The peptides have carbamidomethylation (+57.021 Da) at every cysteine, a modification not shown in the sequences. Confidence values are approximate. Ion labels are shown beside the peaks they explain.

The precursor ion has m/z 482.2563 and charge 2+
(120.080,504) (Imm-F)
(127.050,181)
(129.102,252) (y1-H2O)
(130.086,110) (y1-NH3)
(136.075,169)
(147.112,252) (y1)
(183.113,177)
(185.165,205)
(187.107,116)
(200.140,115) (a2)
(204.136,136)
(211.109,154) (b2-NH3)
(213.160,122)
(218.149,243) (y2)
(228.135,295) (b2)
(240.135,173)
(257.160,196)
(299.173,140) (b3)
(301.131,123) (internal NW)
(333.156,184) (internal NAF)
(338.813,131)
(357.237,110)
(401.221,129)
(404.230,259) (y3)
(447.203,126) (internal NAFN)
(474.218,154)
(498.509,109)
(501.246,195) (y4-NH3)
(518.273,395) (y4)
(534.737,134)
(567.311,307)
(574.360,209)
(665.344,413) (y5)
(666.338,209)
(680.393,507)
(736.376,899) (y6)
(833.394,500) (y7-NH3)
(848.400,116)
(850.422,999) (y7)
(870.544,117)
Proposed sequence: INAFNWAK (almost certain)
Modified residues: none
Elemental formula: C46H66N12O11
Monoisotopic mass: 962.4974 Da
Error: +0.7 ppm
Cleavages seen: 7 of 7
Species: Rattus norvegicus
Measured neutral mass: 962.498 Da
Order not shown by the fragments: none

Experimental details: The sample material stems from Rattus norvegicus. Digest: trypsin. Precursors were fragmented using HCD; instrument: Orbitrap Exploris 480.